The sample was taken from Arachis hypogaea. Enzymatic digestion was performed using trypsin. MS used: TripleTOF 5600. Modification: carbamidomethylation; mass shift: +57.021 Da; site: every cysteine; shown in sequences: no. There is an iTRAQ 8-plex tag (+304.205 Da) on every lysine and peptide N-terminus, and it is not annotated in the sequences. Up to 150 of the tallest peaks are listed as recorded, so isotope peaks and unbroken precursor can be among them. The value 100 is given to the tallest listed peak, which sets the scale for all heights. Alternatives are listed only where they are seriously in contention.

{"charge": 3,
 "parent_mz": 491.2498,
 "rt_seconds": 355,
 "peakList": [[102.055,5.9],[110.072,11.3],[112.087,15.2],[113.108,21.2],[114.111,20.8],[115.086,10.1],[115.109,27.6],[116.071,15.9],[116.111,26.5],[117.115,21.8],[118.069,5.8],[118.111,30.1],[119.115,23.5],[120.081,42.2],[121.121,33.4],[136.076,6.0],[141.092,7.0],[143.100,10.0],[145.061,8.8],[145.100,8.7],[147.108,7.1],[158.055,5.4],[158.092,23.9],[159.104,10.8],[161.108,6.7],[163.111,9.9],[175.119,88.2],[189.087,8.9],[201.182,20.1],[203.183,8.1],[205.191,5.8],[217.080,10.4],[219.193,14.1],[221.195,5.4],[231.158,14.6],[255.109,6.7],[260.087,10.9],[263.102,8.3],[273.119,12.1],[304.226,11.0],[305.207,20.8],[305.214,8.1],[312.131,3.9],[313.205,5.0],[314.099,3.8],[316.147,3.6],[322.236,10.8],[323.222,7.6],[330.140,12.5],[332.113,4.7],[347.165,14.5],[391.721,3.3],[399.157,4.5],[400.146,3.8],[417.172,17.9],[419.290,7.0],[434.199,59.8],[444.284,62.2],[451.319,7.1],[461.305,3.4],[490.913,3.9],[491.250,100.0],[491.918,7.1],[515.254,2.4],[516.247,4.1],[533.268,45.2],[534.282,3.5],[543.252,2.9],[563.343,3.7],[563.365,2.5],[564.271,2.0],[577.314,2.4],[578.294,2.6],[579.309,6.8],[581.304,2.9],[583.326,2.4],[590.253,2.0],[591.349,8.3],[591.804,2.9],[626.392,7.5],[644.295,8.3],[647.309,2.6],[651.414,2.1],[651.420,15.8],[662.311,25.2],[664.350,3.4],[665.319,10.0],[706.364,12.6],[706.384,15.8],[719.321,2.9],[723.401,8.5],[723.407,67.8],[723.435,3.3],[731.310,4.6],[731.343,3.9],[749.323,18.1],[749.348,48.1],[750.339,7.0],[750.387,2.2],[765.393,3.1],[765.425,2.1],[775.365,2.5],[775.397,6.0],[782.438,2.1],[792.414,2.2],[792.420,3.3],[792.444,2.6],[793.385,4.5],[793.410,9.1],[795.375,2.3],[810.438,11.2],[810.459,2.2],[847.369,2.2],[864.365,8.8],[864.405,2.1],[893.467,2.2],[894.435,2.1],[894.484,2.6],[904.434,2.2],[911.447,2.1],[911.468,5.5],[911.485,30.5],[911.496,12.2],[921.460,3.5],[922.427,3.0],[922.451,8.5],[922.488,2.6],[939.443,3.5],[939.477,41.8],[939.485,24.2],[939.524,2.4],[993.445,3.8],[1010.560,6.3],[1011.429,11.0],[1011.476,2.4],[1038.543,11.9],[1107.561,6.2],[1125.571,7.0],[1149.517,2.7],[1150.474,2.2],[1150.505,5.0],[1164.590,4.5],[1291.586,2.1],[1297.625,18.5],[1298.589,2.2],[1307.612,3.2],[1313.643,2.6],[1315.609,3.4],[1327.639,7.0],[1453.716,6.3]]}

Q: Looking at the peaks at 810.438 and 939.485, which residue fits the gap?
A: The gap comes to 129.047. The residue that fits is glutamate (E), residue mass 129.043.

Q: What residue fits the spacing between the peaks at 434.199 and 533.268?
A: They sit 99.069 apart, and that matches valine (V) (residue mass 99.068).

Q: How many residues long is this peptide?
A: 10 residues in total.

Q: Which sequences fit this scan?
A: RFDSEVSGDR [confident]

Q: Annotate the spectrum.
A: imm(E) at 102.055 | imm(R-17) at 112.087 | reporter ion at 113.108 | reporter ion at 114.111 | reporter ion at 115.109 | reporter ion at 116.111 | reporter ion at 117.115 | reporter ion at 118.111 | reporter ion at 119.115 | reporter ion at 121.121 | int(SG) at 145.061 | y1-17 at 158.092 | y1 at 175.119 | int(SE-28) at 189.087 | int(SE) at 217.080 | b1^2 at 231.158 | int(SGD) at 260.087 | int(FD) at 263.102 | y2-17 at 273.119 | tag ion at 305.214 | int(SEV) at 316.147 | y3-17 at 330.140 | y3 at 347.165 | y4-17 at 417.172 | y4 at 434.199 | b1 at 461.305 | prec^3 at 491.250 | y5-18 at 515.254 | y5-17 at 516.247 | y5 at 533.268 | b2-17 at 591.349 | b8^2 at 591.804 | y6-18 at 644.295 | y6 at 662.311 | b3-17 at 706.384 | b3 at 723.407 | y7-18 at 731.343 | y7 at 749.348 | a4 at 782.438 | b4-18 at 792.420 | b4-17 at 793.410 | b4 at 810.438 | y8 at 864.365 | a5 at 911.485 | b5-18 at 921.460 | b5-17 at 922.451 | b5 at 939.485 | y9-18 at 993.445 | a6 at 1010.560 | y9 at 1011.429 | b6 at 1038.543 | b7-18 at 1107.561 | b7 at 1125.571 | b8-18 at 1164.590 | b9 at 1297.625